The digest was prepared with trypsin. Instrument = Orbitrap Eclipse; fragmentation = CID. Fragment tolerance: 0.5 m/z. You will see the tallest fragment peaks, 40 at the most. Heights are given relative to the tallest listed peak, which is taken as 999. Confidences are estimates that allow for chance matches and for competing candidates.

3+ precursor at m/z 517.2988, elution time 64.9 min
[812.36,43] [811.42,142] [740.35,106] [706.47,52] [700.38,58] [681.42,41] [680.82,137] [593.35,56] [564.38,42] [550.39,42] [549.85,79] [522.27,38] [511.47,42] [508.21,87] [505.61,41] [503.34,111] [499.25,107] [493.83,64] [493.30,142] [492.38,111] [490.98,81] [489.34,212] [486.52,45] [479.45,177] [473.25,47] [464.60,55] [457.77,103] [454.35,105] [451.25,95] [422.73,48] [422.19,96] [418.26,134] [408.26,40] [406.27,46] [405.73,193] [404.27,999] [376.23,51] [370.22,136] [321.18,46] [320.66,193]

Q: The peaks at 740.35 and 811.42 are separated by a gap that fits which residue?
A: The spacing of 71.07 matches alanine (A), whose residue mass is 71.04.

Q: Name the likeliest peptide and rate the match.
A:
1. [TMTpro]-VVHVAFAYPSR [99%]

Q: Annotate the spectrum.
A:
522.27  y4
593.35  y5
740.35  y6
811.42  y7
404.27  b1
503.34  b2
320.66  b3++
370.22  b4++
405.73  b5++
479.45  b6++
376.23  a1
812.36  y7 iso1

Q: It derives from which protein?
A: Trehalose-6-phosphate synthase (J4032_34455, A0ABY3WUX1), residues 339 to 349; number of other genes with the same peptide: 1.

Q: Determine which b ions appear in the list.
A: b1, b2, b3, b4, b5 and b6.